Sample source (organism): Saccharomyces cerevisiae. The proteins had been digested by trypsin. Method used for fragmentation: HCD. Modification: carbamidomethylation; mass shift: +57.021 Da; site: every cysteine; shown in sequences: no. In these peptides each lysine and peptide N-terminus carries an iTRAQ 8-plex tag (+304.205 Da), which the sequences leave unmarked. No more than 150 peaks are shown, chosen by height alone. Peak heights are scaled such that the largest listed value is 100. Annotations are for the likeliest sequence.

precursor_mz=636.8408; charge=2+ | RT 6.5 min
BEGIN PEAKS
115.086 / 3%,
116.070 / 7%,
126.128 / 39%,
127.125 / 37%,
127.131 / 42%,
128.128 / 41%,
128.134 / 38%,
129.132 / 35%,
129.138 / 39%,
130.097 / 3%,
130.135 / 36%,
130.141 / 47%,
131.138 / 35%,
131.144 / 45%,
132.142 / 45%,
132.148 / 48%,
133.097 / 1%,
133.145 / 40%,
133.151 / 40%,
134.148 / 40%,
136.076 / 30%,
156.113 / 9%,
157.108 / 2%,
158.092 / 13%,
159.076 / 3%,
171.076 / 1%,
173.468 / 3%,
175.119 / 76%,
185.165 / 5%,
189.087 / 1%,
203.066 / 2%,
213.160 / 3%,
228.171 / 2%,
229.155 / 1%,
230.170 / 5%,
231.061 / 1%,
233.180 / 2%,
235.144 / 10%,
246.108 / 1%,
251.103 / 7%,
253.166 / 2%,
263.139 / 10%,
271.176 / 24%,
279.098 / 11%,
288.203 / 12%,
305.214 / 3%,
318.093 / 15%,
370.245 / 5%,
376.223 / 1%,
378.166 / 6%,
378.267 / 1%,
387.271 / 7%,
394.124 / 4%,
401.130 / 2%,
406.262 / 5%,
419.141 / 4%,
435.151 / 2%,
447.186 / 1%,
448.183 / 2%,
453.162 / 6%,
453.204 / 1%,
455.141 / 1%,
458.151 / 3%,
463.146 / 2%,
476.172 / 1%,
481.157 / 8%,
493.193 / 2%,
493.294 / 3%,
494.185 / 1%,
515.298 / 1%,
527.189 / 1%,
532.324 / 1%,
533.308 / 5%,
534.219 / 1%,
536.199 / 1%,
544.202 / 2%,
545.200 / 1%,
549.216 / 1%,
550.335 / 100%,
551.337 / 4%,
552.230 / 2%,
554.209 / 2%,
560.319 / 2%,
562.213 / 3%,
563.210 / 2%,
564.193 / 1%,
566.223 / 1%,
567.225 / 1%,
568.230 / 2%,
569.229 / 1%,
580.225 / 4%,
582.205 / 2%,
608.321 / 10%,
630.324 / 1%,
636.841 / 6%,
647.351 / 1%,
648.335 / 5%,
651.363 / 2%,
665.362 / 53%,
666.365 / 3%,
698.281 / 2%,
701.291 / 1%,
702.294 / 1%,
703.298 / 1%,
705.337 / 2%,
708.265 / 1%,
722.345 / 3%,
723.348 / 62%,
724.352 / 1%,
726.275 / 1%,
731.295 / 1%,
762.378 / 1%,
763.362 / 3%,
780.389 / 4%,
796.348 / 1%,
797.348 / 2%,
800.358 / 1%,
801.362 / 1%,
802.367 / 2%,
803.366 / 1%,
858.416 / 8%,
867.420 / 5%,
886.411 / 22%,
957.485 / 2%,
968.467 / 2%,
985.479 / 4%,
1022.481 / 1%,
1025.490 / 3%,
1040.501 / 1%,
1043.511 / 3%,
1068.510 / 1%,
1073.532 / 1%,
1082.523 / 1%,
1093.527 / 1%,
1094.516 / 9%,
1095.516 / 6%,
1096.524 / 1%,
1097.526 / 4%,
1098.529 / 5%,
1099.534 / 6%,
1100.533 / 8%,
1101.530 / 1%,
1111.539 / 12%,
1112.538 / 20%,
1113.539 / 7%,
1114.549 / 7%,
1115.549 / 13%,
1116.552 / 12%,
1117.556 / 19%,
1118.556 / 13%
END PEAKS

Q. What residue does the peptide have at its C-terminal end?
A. Arginine, R.

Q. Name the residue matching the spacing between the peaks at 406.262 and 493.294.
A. Observed 87.032, residue mass 87.032, matched to serine (S).

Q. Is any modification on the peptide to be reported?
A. Nope.

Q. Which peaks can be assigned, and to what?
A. 175.119 -> y1 +R; 288.203 -> y2 +L; 387.271 -> y3 +V; 550.335 -> y4 +Y; 665.362 -> y5 +D; 780.389 -> y6 +D; 867.420 -> y7 +S; 406.262 -> b1 +T; 493.294 -> b2 +S; 608.321 -> b3 +D; 723.348 -> b4 +D; 886.411 -> b5 +Y; 985.479 -> b6 +V; 157.108 -> y1-H2O; 158.092 -> y1-NH3; 271.176 -> y2-NH3; 370.245 -> y3-NH3; 532.324 -> y4-H2O; 533.308 -> y4-NH3; 647.351 -> y5-H2O; 648.335 -> y5-NH3; 762.378 -> y6-H2O; 763.362 -> y6-NH3; 705.337 -> b4-H2O; 378.267 -> a1; 858.416 -> a5; 957.485 -> a6; 636.841 -> p^2+; 185.165 -> int(VL-CO); 203.066 -> int(SD); 213.160 -> int(VL); 231.061 -> int(DD); 235.144 -> int(YV-CO); 251.103 -> int(DY-CO); 263.139 -> int(YV); 279.098 -> int(DY); 318.093 -> int(SDD); 376.223 -> int(YVL); 378.166 -> int(DYV); 394.124 -> int(DDY); 481.157 -> int(SDDY); 493.193 -> int(DDYV); 136.076 -> immonium Y; 305.214 -> intact tag; 551.337 -> y4 isotope; 666.365 -> y5 isotope; 724.352 -> b4 isotope

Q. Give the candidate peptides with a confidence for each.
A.
1. TSDDYVLR	very high, 99%

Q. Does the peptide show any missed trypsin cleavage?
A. The peptide contains none.

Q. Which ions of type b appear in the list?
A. b1, b2, b3, b4, b5 and b6.

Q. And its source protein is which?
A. Small ribosomal subunit protein eS1B (RPS1B, P23248), residues 129 to 136; the same sequence is also encoded elsewhere (other genes: 1).

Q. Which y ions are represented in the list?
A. y1, y2, y3, y4, y5, y6 and y7.